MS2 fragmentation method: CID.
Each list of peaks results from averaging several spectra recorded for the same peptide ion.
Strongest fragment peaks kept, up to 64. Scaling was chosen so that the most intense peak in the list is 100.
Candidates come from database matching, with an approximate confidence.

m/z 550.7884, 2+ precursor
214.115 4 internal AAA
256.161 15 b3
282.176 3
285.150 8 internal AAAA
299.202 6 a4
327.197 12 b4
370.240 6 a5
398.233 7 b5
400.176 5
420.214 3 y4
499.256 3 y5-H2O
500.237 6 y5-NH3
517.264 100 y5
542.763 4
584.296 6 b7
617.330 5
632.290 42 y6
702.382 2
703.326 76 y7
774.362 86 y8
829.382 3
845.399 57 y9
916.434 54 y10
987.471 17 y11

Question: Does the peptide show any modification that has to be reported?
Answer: No modifications to list.

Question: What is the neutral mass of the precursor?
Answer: In daltons, 1099.562, from (m/z − 1.00728) × 2.

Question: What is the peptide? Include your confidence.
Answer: LAAAAADPSSAR
How sure: 99%
Next best: n/a

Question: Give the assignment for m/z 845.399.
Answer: m/z 845.399 is identified as y9, representing the last 9 residues (AAADPSSAR), charge 1+.